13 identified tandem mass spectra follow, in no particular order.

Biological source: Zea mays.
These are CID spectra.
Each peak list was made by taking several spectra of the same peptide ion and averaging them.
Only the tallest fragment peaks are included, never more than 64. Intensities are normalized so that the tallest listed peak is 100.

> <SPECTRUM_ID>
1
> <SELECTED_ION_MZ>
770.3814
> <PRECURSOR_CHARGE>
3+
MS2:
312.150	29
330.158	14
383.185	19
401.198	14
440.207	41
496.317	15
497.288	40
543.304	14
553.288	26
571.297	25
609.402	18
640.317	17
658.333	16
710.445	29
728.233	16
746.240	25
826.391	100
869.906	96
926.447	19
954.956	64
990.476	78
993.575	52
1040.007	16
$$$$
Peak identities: y4 at 496.317, y5 +I at 609.402, y6 +T at 710.445, y8 +PW at 993.575, y8++ at 497.288, y14++ at 826.391, y15++ +S at 869.906, y16++ +L at 926.447, y17++ +G at 954.956, y18++ +A at 990.476, y19++ +V at 1040.007, b3 +ETV at 330.158, b4 +A at 401.198, b6 +GL at 571.297, b7 +S at 658.333, b3-H2O at 312.150, b4-H2O at 383.185, b5-H2O at 440.207, b6-H2O at 553.288, b7-H2O at 640.317, a6 at 543.304
Peptide: ETVAGLSPDDDSEPWTILVHK
Certainty: 99%
Runners-up: none found

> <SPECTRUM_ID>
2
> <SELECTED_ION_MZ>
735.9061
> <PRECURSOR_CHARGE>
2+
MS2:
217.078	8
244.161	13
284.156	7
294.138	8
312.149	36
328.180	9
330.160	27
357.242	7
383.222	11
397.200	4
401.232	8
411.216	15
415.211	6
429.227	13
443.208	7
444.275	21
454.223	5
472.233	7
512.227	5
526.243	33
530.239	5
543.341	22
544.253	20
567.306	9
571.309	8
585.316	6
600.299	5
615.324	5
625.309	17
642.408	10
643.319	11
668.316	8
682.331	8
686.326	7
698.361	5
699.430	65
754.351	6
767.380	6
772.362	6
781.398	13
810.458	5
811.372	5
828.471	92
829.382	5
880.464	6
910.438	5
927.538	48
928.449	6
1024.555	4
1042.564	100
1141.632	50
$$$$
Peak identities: y2 +PK at 244.161, y3 +L at 357.242, y4 +S at 444.275, y5 +V at 543.341, y6 +V at 642.408, y7 +G at 699.430, y8 +E at 828.471, y9 +V at 927.538, y10 +D at 1042.564, y11 +V at 1141.632, b2 +ES at 217.078, b3 +I at 330.160, b4 +V at 429.227, b5 +D at 544.253, b6 +V at 643.319, b7 +E at 772.362, b8 +G at 829.382, b9 +V at 928.449, y8-H2O at 810.458, y10-H2O at 1024.555, b3-H2O at 312.149, b4-H2O at 411.216, b5-H2O at 526.243, b6-H2O at 625.309, b7-H2O at 754.351, b8-H2O at 811.372, b9-H2O at 910.438, a4 at 401.232, a6 at 615.324, internal-IVD at 328.180, internal-SIVD at 415.211, internal-VDVE at 443.208
Peptide: ESIVDVEGVVSLPK
Certainty: 99%
Runners-up: none found

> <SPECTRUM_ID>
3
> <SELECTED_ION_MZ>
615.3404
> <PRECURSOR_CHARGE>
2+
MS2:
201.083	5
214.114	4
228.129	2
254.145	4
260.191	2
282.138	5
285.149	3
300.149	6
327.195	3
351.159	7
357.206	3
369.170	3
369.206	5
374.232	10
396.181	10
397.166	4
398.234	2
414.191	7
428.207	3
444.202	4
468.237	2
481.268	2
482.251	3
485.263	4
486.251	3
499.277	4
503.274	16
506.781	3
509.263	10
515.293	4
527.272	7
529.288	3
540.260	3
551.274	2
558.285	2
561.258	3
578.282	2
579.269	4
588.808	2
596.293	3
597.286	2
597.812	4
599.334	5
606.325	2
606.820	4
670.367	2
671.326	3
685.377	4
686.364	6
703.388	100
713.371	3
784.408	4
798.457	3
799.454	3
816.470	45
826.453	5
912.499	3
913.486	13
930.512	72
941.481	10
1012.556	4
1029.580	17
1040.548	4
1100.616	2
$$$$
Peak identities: y2 +LK at 260.191, y3 +N at 374.232, y4 +E at 503.274, y6 +SL at 703.388, y7 +L at 816.470, y8 +N at 930.512, y9 +V at 1029.580, y9++ at 515.293, y10 +A at 1100.616, b2 +EA at 201.083, b3 +V at 300.149, b4 +N at 414.191, b5 +L at 527.272, y3-NH3 at 357.206, y4-H2O at 485.263, y4-NH3 at 486.251, y5-NH3 at 599.334, y6-H2O at 685.377, y6-NH3 at 686.364, y7-H2O at 798.457, y7-NH3 at 799.454, y8-H2O at 912.499, y8-NH3 at 913.486, y9-NH3 at 1012.556, y9-NH3++ at 506.781, b3-H2O at 282.138, b4-H2O at 396.181, b4-NH3 at 397.166, b5-H2O at 509.263, b6-H2O at 596.293, b6-NH3 at 597.286, a5 at 499.277, precursor-H2O++ at 606.325, precursor-NH3++ at 606.820, internal-VN at 214.114, internal-NL at 228.129, internal-AVN at 285.149, internal-VNL at 327.195, internal-AVNL at 398.234, internal-SLEN at 444.202
Peptide: EAVNLSLENLK
Certainty: 99%
Runners-up: none found

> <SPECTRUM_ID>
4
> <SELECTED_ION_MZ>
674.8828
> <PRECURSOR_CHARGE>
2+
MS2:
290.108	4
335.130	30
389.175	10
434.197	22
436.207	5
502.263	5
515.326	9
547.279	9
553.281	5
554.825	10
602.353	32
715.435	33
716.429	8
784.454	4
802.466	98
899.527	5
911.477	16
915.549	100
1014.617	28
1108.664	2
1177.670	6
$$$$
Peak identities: y4 at 515.326, y5 +S at 602.353, y6 +L at 715.435, y7 +S at 802.466, y8 +I at 915.549, y9 +V at 1014.617, y10 +Y at 1177.670, b3 +GNY at 335.130, b4 +V at 434.197, b5 +I at 547.279, y7-H2O at 784.454, y6 isotope at 716.429
Peptide: GNYVISLSQLVR
Certainty: 99%
Runners-up: none found

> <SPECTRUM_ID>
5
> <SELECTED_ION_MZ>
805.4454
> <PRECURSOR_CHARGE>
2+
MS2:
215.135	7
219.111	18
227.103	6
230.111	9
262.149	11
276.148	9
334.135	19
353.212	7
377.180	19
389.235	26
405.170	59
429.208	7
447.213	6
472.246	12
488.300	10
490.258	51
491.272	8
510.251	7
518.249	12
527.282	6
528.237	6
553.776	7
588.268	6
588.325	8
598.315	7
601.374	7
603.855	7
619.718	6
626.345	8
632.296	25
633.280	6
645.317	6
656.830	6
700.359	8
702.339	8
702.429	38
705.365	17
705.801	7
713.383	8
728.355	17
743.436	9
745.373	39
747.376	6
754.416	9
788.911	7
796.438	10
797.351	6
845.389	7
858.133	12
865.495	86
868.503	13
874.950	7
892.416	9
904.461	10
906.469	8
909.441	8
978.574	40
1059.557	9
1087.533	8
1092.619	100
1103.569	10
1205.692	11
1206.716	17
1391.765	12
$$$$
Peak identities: y2 +EK at 276.148, y3 +L at 389.235, y4 +V at 488.300, y5 +I at 601.374, y6 +T at 702.429, y7 +Y at 865.495, y8 +L at 978.574, y9 +N at 1092.619, y10 +I at 1205.692, y12 +DA at 1391.765, b2 +FA at 219.111, b3 +D at 334.135, b4 +A at 405.170, b5 +I at 518.249, b6 +N at 632.296, b7 +L at 745.373, b7-NH3 at 728.355, a4 at 377.180, a5 at 490.258, precursor-H2O++ at 796.438, internal-TI at 215.135, internal-LYTI at 491.272
Peptide: FADAINLYTIVLEK
Certainty: 99%
Runners-up: none found

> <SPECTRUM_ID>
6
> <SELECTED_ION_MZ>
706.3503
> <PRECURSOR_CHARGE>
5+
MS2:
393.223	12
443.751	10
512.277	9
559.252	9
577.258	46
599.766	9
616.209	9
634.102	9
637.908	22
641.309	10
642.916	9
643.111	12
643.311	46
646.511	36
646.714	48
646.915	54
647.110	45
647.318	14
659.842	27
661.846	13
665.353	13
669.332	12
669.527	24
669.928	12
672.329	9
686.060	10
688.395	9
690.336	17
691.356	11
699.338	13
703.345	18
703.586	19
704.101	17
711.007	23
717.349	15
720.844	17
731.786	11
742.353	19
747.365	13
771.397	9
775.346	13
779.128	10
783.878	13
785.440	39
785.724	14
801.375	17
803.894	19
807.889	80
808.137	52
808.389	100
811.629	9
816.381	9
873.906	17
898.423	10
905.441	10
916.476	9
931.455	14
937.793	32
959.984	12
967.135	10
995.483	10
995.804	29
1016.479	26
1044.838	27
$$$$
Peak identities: y6 at 688.395, y7 +P at 785.440, y7++ at 393.223, y8++ +T at 443.751, y9++ +H at 512.277, y12++ +HGT at 659.842, y13++ +D at 717.349, y18++ at 959.984, y22+++ at 785.724, y28+++ at 995.483, y30^5 +PF at 646.511, y30^5 isotope at 646.714, y30^5 2nd isotope at 646.915, y30^5 3rd isotope at 647.110, y28+++ isotope at 995.804
Peptide: GELPFSSPC[Carbamidomethyl]VVGHEITGEVVDHGTHTPAEIISR
Certainty: 90%
Runners-up: none found

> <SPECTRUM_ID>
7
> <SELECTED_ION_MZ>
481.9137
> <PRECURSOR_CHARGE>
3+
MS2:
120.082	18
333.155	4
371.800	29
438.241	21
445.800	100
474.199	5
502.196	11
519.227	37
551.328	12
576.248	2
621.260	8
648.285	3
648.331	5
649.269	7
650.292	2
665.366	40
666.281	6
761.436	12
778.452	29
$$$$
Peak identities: y3 +YQK at 438.241, y4 +I at 551.328, y5 +N at 665.366, y6 +L at 778.452, b5 at 519.227, b6 +F at 666.281, y5-NH3 at 648.331, y6-NH3 at 761.436, b5-NH3 at 502.196, b6-H2O at 648.285, b6-NH3 at 649.269, internal-NAF at 333.155, imm. F at 120.082
Peptide: FGENAFLNIYQK
Certainty: 90%
Runners-up: none found

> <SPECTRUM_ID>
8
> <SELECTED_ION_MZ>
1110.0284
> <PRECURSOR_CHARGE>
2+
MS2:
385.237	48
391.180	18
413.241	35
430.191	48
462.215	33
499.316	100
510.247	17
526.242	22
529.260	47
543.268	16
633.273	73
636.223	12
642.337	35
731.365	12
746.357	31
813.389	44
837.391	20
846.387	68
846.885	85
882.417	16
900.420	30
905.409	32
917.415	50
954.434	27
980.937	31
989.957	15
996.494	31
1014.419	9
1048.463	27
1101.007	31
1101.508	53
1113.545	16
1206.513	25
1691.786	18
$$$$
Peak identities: y3 +EDK at 391.180, y4 +A at 462.215, y6 +GN at 633.273, y7 +I at 746.357, y9 +GN at 917.415, y10 +M at 1048.463, y12 +GT at 1206.513, y17 at 1691.786, y17++ at 846.387, b4 at 413.241, b8 at 813.389, b9 +S at 900.420, y17-H2O++ at 837.391, b5-H2O at 510.247, b9-H2O at 882.417, a4 at 385.237, precursor-H2O++ at 1101.007, precursor-NH3++ at 1101.508, internal-PTSSIG at 543.268, y17++ isotope at 846.885
Peptide: ELAVDPTSSIGTMGNIGNAEDK
Certainty: 99%
Runners-up: none found

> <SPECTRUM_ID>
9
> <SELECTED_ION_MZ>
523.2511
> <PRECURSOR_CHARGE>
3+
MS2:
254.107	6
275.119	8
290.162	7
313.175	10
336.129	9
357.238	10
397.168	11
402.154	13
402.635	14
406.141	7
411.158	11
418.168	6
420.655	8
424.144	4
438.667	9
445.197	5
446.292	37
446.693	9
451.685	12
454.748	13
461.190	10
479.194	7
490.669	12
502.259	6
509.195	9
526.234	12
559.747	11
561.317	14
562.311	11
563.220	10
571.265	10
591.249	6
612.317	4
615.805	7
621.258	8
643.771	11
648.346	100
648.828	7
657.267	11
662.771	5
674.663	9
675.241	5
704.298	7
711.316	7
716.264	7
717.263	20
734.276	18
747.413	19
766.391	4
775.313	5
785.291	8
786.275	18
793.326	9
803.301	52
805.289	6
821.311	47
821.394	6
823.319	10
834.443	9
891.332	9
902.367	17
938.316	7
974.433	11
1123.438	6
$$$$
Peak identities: y4 at 446.292, y5 +D at 561.317, y6 +S at 648.346, y7 +V at 747.413, y8 +S at 834.443, b6 at 734.276, b7 +S at 821.311, b7++ at 411.158, b13++ at 711.316, b6-H2O at 716.264, b7-H2O at 803.301, b7-H2O++ at 402.154, b8-H2O at 902.367, b8-H2O++ at 451.685, internal-HYFD at 563.220
Peptide: GNHYFDSVSDVLSK
Certainty: 90%
Runners-up: none found

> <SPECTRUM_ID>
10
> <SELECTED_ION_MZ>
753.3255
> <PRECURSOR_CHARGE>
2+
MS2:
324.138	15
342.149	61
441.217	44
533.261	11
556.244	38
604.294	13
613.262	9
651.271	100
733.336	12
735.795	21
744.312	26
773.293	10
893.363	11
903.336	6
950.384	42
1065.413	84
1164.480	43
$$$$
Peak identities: y5 at 533.261, y6 +A at 604.294, y7 +E at 733.336, y8 +C[Carbamidomethyl] at 893.363, y9 +G at 950.384, y10 +D at 1065.413, y11 +V at 1164.480, y12++ +H at 651.271, b3 +GFH at 342.149, b4 +V at 441.217, b5 +D at 556.244, b6 +G at 613.262, b7 +C[Carbamidomethyl] at 773.293, b3-H2O at 324.138, precursor-H2O++ at 744.312
Peptide: GFHVDGC[Carbamidomethyl]EASAEAR
Certainty: 99%
Runners-up: none found

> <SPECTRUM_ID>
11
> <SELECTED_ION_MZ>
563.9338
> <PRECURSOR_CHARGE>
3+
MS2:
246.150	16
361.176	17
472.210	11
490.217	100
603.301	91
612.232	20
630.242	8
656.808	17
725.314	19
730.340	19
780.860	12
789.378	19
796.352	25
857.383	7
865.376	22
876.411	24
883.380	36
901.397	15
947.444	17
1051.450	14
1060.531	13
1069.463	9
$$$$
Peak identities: y2 +AR at 246.150, y3 +D at 361.176, y4 +E at 490.217, y5 +L at 603.301, y6 +W at 789.378, y7 +S at 876.411, y8 +A at 947.444, y9 +L at 1060.531, y11++ +N[Deamidated]H at 656.808, y12++ +F at 730.340, y13++ +T at 780.860, b5 at 630.242, b8 +LAS at 901.397, y4-H2O at 472.210, b5-H2O at 612.232, b6-H2O at 725.314, b7-H2O at 796.352, b8-H2O at 883.380, b9-H2O at 1069.463
Peptide: ETFN[Deamidated]HLASWLEDAR
Certainty: 99%
Runners-up: none found

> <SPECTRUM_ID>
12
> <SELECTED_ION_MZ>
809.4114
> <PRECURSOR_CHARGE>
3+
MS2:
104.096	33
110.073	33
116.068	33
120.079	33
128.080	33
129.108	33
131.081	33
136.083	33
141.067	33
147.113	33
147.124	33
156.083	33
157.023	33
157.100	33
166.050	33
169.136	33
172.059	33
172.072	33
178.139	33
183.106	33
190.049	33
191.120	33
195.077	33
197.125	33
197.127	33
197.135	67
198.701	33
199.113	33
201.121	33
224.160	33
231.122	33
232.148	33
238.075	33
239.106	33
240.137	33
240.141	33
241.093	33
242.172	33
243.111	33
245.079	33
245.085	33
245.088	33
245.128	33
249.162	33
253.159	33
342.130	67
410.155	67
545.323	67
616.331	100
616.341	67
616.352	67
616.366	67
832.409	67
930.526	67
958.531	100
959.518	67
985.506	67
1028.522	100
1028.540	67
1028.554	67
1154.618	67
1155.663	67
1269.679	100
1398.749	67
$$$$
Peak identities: y1 +K at 147.113, y6 at 616.331, y8 +TD at 832.409, y10 +PV at 1028.522, b2 +GN at 172.072, b5 +IFL at 545.323, b8 +RQE at 958.531, b10 +PV at 1154.618, b11 +D at 1269.679, b12 +E at 1398.749, a8 at 930.526, internal-DEP at 342.130, imm. F at 120.079, b8 isotope at 959.518
Peptide: GNIFLRQEPVDEPVTDPVSGEK
Certainty: 90%
Runners-up: none found

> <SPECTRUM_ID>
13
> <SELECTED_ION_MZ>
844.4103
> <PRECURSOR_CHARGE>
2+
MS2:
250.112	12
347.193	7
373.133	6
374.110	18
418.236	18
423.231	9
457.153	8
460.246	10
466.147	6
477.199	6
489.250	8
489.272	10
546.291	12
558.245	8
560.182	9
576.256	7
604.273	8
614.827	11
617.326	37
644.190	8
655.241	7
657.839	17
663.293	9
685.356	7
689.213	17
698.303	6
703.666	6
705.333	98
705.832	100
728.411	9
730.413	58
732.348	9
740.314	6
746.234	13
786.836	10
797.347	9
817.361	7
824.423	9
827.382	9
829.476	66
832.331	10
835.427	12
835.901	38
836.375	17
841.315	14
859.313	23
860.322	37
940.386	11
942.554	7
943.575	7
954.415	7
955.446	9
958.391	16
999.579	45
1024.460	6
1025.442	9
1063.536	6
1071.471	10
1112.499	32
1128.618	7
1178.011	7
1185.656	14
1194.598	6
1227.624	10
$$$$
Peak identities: y3 +ATR at 347.193, y4 +A at 418.236, y5 +A at 489.272, y6 +G at 546.291, y7 +A at 617.326, y8 +L at 730.413, y9 +V at 829.476, y10 +I at 942.554, y11 +G at 999.579, y12 +E at 1128.618, y13 +G at 1185.656, y14++ +E at 657.839, b3 +EDE at 374.110, b5 +EG at 560.182, b6 +E at 689.213, b7 +G at 746.234, b8 +I at 859.313, b9 +V at 958.391, b10 +L at 1071.471, b8-H2O at 841.315, b9-H2O at 940.386, precursor-NH3++ at 835.901, internal-EGEG at 373.133
Peptide: EDEEGEGIVLAGAAATR
Certainty: 99%
Runners-up: none found